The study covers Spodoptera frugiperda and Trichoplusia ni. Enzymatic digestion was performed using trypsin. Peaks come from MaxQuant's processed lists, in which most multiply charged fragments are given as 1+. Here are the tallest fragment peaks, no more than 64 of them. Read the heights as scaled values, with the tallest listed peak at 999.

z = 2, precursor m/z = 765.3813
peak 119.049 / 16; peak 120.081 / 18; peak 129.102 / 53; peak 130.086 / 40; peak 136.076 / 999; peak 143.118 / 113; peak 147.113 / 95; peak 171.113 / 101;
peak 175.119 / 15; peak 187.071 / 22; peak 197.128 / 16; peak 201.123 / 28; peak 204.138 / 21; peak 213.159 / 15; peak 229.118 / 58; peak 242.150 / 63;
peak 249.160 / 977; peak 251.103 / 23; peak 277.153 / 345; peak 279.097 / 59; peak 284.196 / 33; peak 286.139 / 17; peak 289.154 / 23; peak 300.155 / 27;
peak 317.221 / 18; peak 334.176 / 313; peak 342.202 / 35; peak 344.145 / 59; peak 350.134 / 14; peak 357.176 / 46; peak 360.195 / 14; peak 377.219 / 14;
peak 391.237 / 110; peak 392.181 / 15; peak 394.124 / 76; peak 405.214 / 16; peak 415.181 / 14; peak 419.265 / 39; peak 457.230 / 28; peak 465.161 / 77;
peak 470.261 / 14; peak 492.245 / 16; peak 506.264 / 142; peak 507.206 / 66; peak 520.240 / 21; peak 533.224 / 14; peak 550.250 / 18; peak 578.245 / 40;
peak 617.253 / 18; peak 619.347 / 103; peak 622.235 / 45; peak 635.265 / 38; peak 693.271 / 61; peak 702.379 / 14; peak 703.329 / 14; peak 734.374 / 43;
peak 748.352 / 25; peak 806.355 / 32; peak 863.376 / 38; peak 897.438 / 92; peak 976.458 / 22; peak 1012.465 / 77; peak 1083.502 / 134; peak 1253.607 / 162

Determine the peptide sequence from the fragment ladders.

A precursor at m/z 765.3813 with charge 2+ means a neutral mass of 1528.748 Da.

The y ions, taken from the C-terminus, build up from water plus a proton (19.018):
y1 147.113: +128.095 = K
y3 391.237: +244.124 = possibly F + P, or L/I + M
y4 506.264: +115.027 = D
y5 619.347: +113.083 = L/I
y6 734.374: +115.027 = D
y7 897.438: +163.064 = Y
y8 1012.465: +115.027 = D
y9 1083.502: +71.037 = A
y11 1253.607: +170.105 = possibly A + V, or G + L/I
The whole peptide (MH+) lies 276.15 above the last y ion, matching possibly L/I + Y

Reading from the N-terminal end, the b series starts at a proton (1.007):
b2 277.153: +276.146 = possibly L/I + Y
b3 334.176: +57.023 = G

Given the precursor mass, the b ion at 334.176 and the y ion at 1083.502 break bonds that are 113.08 apart: L/I

So far the sequence reads (276.146 Da)GLADYDLD(244.124 Da)K, with masses in place of the unread parts. Each L may be isoleucine.

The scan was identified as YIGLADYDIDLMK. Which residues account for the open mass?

Gap 276.146 -> YI (276.147)
Gap 244.124 -> LM (244.125)
Peptide mass: 1528.748 Da (calculated).

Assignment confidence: confident, 99%
Interpreted peaks: Y immonium at 136.076, a(2) at 249.160, b(2) at 277.153, b(3) at 334.176, y(11) at 1253.607, y(4) at 506.264, y(9) at 1083.502, int IG-CO at 143.118, y(3) at 391.237, y(5) at 619.347, int IG at 171.113, y(1) at 147.113, y(7) at 897.438, y(8) at 1012.465, int ADYD at 465.161, int DYD at 394.124, int DYDI at 507.206, int GLA at 242.150, int DY at 279.097, int DID at 344.145, int DI at 229.118, y(1)-H2O at 129.102, int GLAD at 357.176, y(6) at 734.374, y(1)-NH3 at 130.086, int IDL at 342.202, int IGL at 284.196, int DIDL at 457.230, int DI-CO at 201.123, int LAD at 300.155, int DY-CO at 251.103, int AD at 187.071, int YDI at 392.181, int ADY at 350.134